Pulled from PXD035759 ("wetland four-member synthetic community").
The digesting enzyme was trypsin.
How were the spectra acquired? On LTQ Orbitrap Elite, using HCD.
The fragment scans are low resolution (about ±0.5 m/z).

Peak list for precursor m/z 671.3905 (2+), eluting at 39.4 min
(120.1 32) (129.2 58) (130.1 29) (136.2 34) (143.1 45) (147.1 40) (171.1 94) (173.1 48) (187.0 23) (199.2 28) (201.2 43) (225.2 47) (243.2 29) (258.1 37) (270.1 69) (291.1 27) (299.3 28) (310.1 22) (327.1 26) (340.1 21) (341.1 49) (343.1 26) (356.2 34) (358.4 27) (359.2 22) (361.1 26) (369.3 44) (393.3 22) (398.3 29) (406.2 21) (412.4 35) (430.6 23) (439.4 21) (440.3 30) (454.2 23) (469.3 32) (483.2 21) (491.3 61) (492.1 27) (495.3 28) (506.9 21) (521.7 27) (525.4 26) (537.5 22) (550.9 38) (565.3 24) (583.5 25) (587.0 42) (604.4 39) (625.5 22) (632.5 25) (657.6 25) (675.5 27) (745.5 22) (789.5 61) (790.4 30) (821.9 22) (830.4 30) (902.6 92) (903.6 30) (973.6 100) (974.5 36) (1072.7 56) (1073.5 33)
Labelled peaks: 147.1: y1; 491.3: y4; 604.4: y5; 789.5: y7; 902.6: y8; 973.6: y9; 1072.7: y10; 171.1: b2; 270.1: b3; 369.3: b4; 440.3: b5; 143.1: a2; 412.4: a5; 525.4: a6; 492.1: y4 13C; 790.4: y7 13C; 903.6: y8 13C; 974.5: y9 13C; 1073.5: y10 13C
Leading candidate: GLVVALNAISEQK - firm, 99%
Modifications: none | Chemical formula: C59H104N16O19 | Intensity explained: 42% | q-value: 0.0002 | From protein: Large ribosomal subunit protein uL10 (rplJ, B8I5N0) | Residues: 161-173 | Protein's organism: Ruminiclostridium cellulolyticum | Precursor neutral mass: 1340.766 Da | Residues whose order the peaks leave open: G1-L2, N7-A8, S10-Q12